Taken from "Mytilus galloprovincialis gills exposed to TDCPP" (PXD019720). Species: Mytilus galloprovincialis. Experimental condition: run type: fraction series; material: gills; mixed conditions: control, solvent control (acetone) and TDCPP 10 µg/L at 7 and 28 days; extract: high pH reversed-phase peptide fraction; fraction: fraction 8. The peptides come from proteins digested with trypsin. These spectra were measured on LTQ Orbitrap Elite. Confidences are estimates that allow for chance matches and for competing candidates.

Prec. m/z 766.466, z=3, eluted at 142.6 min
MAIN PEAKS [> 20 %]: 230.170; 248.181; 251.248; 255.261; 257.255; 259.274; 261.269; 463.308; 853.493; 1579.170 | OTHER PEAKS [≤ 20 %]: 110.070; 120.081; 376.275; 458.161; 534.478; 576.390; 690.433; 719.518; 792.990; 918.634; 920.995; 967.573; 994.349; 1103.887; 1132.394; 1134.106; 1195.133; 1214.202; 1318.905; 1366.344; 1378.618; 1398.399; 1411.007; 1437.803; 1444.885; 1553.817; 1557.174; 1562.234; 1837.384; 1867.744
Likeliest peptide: [+229.1629]-FK[+229.1629]LTPGQTLYNISK[+229.1629]
Match probability: 90%
Runners-up: none found
Modifications: a TMT 6/10/11-plex tag on the N-terminus, a TMT 6/10/11-plex tag on K2 and a TMT 6/10/11-plex tag on K14
Molecular formula: C99[13C]12H180N21[15N]3O27
Bond coverage: 5 of 13
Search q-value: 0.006
Source protein: Nucleoside phosphorylase domain-containing protein (MGAL_10B038876, A0A8B6CR65)
Position in protein: 14-27
Organism: Mytilus galloprovincialis
Measured neutral mass: 2296.376 Da
Fragment annotation: 120.081 (imm. F), 230.170 (whole tag), 376.275 (y(1)), 463.308 (y(2)), 576.390 (y(3)), 690.433 (y(4)), 853.493 (y(5)), 1444.885 (b(9))